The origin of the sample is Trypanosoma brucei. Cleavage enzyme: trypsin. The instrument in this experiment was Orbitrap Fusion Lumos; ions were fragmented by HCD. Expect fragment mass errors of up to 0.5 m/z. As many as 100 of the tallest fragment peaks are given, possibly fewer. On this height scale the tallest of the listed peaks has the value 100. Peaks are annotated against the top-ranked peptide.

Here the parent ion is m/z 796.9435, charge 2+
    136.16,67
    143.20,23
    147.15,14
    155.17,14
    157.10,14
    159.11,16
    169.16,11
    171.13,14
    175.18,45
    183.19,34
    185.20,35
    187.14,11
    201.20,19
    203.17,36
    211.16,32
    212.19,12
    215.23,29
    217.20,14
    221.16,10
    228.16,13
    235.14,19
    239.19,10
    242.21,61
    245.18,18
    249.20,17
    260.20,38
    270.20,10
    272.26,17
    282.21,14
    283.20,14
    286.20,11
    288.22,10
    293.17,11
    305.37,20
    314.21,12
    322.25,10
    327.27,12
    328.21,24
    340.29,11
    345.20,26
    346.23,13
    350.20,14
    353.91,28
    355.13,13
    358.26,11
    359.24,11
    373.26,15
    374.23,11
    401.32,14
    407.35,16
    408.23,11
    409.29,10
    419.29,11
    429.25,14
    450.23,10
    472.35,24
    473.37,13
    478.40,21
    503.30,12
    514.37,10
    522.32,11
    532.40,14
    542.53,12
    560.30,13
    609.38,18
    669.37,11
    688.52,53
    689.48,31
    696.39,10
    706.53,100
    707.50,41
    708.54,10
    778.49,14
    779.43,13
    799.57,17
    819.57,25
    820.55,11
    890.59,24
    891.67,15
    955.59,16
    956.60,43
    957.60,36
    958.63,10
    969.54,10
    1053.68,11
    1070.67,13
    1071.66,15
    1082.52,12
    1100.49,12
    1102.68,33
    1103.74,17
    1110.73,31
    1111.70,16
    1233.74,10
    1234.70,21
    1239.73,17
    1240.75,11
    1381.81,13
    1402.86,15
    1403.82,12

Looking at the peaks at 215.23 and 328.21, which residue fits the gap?
Gap: 112.98 | Match: leucine or isoleucine (L/I) | Residue mass: 113.08

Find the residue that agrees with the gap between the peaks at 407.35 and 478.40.
The residue mass of alanine (A) is 71.04, which matches the gap of 71.05.

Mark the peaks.
m/z 147.15: y1 +K
m/z 260.20: y2 +L
m/z 407.35: y3 +F
m/z 478.40: y4 +A
m/z 688.52: y6 +PI
m/z 1102.68: y10
m/z 215.23: b2 +VD
m/z 328.21: b3 +L
m/z 242.21: y2-H2O
m/z 799.57: y7-NH3
m/z 187.14: a2
m/z 136.16: imm. Y
m/z 689.48: y6 isotope
m/z 1103.74: y10 isotope

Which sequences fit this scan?
VDLYGTQQPIAFLK, probability 0.99

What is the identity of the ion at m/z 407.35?
The peak at m/z 407.35 is assigned to y3, which represents the last 3 residues (FLK), charge 1+.

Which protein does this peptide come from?
Dynein heavy chain, putative (Tb04.5E12.710, Q580B5), residues 2468 to 2481.